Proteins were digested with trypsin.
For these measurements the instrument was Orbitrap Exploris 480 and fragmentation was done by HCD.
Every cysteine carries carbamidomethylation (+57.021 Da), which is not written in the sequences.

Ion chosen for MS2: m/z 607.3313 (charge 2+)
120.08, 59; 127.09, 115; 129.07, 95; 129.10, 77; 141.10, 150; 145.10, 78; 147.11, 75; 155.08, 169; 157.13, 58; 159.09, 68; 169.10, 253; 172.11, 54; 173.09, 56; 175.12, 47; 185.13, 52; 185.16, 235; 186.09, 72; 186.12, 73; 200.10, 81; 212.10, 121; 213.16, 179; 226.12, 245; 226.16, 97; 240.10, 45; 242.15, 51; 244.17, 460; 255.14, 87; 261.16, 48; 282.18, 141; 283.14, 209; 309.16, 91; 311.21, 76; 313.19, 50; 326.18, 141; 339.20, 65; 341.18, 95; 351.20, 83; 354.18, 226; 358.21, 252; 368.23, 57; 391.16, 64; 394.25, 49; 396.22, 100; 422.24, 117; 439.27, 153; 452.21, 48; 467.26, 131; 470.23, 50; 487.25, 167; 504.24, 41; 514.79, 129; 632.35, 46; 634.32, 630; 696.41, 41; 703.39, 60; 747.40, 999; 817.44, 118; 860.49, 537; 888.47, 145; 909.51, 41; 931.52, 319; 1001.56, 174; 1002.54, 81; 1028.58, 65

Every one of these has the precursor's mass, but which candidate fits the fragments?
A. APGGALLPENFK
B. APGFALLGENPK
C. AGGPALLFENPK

Option: C; peptide: AGGPALLFENPK.

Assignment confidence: 0.99
Explained peaks: 147.11 (y1) | 244.17 (y2) | 358.21 (y3) | 487.25 (y4) | 634.32 (y5) | 747.40 (y6) | 860.49 (y7) | 931.52 (y8) | 1028.58 (y9) | 514.79 (y9++) | 129.07 (b2) | 186.09 (b3) | 283.14 (b4) | 354.18 (b5) | 467.26 (b6) | 129.10 (y1-H2O) | 226.16 (y2-H2O) | 341.18 (y3-NH3) | 470.23 (y4-NH3) | 255.14 (a4) | 326.18 (a5) | 439.27 (a6) | 127.09 (int(GP-CO)) | 141.10 (int(PA-CO)) | 155.08 (int(GP)) | 157.13 (int(AL-CO)) | 169.10 (int(PA)) | 185.13 (int(AL)) | 212.10 (int(NP)) | 226.12 (int(GPA)) | 261.16 (int(LF)) | 282.18 (int(PAL)) | 339.20 (int(GPAL)) | 391.16 (int(FEN)) | 504.24 (int(LFEN)) | 120.08 (imm(F))
Likely interfering peptide: LVLANAQMVVR [z=2] - 175.12 (y1) | 213.16 (b2) | 632.35 (y5) | 703.39 (y6) | 817.44 (y7) | 888.47 (y8) | 1001.56 (y9)